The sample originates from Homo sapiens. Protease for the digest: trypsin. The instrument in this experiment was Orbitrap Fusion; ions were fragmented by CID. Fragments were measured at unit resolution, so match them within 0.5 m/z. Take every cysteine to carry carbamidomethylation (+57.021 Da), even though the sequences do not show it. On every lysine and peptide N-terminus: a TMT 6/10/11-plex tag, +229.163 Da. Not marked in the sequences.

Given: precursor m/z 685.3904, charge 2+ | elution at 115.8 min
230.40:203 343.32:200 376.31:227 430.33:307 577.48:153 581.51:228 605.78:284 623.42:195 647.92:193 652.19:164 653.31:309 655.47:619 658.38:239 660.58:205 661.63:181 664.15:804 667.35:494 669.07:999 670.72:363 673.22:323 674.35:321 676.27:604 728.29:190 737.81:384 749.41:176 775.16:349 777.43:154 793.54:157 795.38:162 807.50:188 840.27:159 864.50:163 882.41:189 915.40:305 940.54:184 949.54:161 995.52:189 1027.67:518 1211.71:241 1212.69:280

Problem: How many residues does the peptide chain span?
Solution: It has 10 residues.

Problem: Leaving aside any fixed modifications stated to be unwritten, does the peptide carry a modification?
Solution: Nope.

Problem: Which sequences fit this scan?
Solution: LSFSMSLLSR (0.99)

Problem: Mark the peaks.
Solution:
793.54  y7
940.54  y8 +F
1027.67  y9 +S
343.32  b1 +L
430.33  b2 +S
577.48  b3 +F
664.15  b4 +S
795.38  b5 +M
882.41  b6 +S
995.52  b7 +L
777.43  b5-H2O
864.50  b6-H2O
676.27  precursor-H2O 2+

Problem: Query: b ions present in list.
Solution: b1, b2, b3, b4, b5, b6 and b7.

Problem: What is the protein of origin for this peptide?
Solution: Helicase MOV-10 (MOV10, Q9HCE1), residues 427 to 436.